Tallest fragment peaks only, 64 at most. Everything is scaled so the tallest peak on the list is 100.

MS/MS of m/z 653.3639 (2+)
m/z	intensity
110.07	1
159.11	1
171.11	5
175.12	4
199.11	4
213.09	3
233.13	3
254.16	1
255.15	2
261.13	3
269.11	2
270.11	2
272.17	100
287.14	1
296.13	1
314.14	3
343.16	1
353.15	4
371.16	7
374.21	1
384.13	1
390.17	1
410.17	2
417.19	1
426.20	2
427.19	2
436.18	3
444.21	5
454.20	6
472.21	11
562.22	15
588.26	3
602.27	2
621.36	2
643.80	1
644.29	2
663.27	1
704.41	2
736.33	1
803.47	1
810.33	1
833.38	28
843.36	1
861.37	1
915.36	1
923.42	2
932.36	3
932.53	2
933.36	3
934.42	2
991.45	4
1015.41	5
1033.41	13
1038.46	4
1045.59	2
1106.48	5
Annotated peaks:
803.47	y7
1045.59	y9 +IE
261.13	b2 +M(ox)L
374.21	b3 +I
233.13	a2
621.36	p-CH4SO^2
Putative IDs:
#1 M(ox)LIEVAKTQEK (good, 90%)
Precursor error: +9.4 ppm | Matched intensity: 4% | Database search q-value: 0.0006 | Neutral mass: 1304.713 Da | Residues the ladder does not order: M1-L2, V5-K11
Likely also present: TPDGTPYEGDPR (2+), giving y1 175.12, b2 199.11, y2 272.17, b3 314.14, b4 371.16, b5 472.21, y7 833.38, b8 861.37, y8 934.42, y9 991.45, b10 1033.41, y10 1106.48

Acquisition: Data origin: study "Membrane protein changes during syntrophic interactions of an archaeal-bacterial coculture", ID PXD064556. Species listed for the study: Nitratidesulfovibrio vulgaris str. Hildenborough and Methanococcus maripaludis S2. Cleaved with trypsin. The instrument was Orbitrap Exploris 480, and the fragmentation method was HCD.